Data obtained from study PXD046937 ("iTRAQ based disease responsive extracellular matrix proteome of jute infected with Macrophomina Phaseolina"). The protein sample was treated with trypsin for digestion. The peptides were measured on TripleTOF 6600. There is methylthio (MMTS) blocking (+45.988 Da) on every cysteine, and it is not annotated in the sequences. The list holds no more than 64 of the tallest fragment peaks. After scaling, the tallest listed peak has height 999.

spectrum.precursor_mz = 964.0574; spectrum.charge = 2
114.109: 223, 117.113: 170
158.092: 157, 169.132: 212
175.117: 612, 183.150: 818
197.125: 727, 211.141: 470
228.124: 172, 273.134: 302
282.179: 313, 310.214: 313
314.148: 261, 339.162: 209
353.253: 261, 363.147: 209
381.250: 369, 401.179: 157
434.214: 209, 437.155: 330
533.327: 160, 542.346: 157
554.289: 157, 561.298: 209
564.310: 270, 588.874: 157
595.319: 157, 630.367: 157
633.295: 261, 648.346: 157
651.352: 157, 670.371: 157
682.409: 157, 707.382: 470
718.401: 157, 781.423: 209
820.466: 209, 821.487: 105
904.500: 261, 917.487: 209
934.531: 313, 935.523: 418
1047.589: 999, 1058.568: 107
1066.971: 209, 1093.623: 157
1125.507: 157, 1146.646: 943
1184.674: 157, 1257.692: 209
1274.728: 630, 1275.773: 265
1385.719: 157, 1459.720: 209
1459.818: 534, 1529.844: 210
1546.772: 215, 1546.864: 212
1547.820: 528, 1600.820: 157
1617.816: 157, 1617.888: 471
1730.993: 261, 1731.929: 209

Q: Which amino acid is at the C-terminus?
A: It is arginine (R).

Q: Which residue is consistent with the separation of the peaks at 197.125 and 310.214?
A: That is a gap of 113.089, so it matches leucine or isoleucine (L/I) (residue mass 113.084).

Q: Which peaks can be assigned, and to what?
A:
- 175.117: y1
- 707.382: y6
- 820.466: y7
- 934.531: y8
- 1047.589: y9
- 1146.646: y10
- 1274.728: y11
- 1459.818: y13
- 1546.864: y14
- 1617.888: y15
- 1730.993: y16
- 197.125: b2
- 310.214: b3
- 381.250: b4
- 781.423: b8
- 158.092: y1-NH3
- 917.487: y8-NH3
- 1257.692: y11-NH3
- 1385.719: y12-NH3
- 1529.844: y14-NH3
- 1600.820: y15-NH3
- 169.132: a2
- 353.253: a4
- 183.150: PI-CO internal
- 211.141: PI internal
- 282.179: PIA internal
- 314.148: GQQ internal
- 401.179: SGQQ internal
- 554.289: PIASGQ internal

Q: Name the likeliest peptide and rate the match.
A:
- VPIASGQQVLNIGNYVVR (0.90)